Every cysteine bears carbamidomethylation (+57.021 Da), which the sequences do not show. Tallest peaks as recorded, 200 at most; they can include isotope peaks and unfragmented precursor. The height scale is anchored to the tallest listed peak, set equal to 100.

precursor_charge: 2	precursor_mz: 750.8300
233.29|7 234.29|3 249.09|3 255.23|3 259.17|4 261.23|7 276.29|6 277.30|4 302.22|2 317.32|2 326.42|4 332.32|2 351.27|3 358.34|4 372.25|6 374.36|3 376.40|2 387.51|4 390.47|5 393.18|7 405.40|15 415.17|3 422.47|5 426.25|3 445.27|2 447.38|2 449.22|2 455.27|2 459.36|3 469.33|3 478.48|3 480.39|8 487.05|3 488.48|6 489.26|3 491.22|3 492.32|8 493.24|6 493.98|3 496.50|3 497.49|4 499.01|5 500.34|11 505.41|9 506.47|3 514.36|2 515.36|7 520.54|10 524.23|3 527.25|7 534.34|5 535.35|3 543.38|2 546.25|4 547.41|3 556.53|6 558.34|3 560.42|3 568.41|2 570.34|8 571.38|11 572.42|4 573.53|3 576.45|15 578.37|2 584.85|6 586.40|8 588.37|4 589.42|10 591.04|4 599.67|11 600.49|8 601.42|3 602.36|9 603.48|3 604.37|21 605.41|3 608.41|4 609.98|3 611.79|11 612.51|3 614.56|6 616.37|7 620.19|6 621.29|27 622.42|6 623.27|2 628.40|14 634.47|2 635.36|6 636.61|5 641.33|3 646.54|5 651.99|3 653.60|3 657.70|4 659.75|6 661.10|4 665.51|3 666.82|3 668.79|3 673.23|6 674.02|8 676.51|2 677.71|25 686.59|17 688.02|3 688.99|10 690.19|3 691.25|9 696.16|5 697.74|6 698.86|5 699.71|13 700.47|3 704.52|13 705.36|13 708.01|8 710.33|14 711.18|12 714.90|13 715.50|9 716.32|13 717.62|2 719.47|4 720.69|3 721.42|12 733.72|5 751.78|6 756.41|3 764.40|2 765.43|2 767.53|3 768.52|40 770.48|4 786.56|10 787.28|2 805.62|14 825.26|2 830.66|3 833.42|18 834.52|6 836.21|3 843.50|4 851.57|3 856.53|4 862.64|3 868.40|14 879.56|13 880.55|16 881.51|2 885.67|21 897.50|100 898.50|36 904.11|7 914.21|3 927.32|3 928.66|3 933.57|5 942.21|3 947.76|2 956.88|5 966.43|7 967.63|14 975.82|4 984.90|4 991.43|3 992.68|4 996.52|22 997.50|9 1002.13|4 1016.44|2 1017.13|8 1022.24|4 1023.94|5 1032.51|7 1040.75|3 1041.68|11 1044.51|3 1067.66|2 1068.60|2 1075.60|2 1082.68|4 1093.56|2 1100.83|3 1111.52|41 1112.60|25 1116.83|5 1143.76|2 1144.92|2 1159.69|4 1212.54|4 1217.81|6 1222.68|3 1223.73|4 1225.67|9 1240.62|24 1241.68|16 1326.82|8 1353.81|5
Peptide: FLEDVEM[Oxidation]SEETR
P(correct): 99%
Elemental formula: C62H97N15O26S
Matched intensity: 38%
Neutral mass: 1499.645 Da
Order not fixed by the main ion series: none
Ions assigned:
276.29  y2 +TR
405.40  y3 +E
534.34  y4 +E
621.29  y5 +S
768.52  y6 +M[Oxidation]
897.50  y7 +E
996.52  y8 +V
1111.52  y9 +D
1240.62  y10 +E
677.71  y11 2+ +L
261.23  b2 +FL
505.41  b4 +ED
604.37  b5 +V
880.55  b7 +EM[Oxidation]
967.63  b8 +S
1225.67  b10 +EE
1326.82  b11 +T
879.56  y7-H2O
586.40  b5-H2O
715.50  b6-H2O
233.29  a2
576.45  a5
506.47  b4 iso1
605.41  b5 iso1
622.42  y5 iso1
881.51  b7 iso1
898.50  y7 iso1
997.50  y8 iso1
1112.60  y9 iso1
1241.68  y10 iso1

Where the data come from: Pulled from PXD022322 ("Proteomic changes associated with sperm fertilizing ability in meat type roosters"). The sample was sourced from Gallus gallus. Recorded for this sample: material: spermatozoa. The protease used was trypsin. MS/MS acquired on LTQ Orbitrap Velos. Low-resolution MS/MS; allow 0.5 m/z on fragment masses.